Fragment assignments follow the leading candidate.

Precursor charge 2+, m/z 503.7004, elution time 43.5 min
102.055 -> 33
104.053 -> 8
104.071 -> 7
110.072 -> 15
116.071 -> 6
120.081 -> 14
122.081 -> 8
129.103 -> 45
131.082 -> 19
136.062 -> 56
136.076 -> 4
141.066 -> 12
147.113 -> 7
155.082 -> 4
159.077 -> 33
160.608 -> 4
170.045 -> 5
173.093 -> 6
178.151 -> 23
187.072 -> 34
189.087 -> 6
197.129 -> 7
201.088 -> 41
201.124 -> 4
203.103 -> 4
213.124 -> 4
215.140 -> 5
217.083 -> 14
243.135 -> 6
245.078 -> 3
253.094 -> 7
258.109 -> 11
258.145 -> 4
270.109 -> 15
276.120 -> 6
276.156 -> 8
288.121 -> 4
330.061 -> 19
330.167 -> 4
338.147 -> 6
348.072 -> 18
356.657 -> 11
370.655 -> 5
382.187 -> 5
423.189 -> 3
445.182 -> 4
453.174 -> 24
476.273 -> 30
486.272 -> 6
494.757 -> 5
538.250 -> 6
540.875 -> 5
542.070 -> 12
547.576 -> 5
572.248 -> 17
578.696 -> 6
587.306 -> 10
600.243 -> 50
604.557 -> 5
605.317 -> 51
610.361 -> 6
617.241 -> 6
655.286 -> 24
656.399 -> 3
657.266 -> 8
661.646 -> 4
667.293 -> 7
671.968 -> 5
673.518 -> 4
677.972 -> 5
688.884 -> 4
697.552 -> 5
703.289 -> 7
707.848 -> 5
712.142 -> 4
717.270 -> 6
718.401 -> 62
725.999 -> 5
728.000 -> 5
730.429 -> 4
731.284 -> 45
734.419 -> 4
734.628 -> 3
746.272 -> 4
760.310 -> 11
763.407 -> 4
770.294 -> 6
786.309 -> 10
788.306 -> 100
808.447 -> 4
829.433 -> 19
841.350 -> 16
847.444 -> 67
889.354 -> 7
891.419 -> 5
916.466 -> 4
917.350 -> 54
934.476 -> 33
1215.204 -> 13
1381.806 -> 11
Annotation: y3 +GEA at 276.120 | b2 +AE at 201.088 | b3 +H at 338.147 | b4 +D at 453.174 | b5 +F at 600.243 | b6 +M at 731.284 | b7 +G at 788.306 | b8 +E at 917.350 | y3-H2O at 258.109 | b7-H2O at 770.294 | a2 at 173.093 | a5 at 572.248 | a6 at 703.289 | a7 at 760.310 | a8 at 889.354 | imm E at 102.055 | imm M at 104.053 | imm H at 110.072 | imm F at 120.081
Top candidate: AEHDFMGEA
How sure: 99%
Molecular formula: C42H59N11O16S
Precursor mass error: +0.1 ppm
Backbone bonds with an ion: 7 of 8
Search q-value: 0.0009
Observed mass: 1005.386 Da

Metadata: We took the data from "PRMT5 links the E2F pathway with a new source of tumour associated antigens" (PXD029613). The biological source of the sample is Homo sapiens. Sample conditions: strain: HCT116; material: colon cancer cells. Take into account that no protease digestion was applied to these peptides. Instrument for these spectra: Orbitrap Fusion Lumos.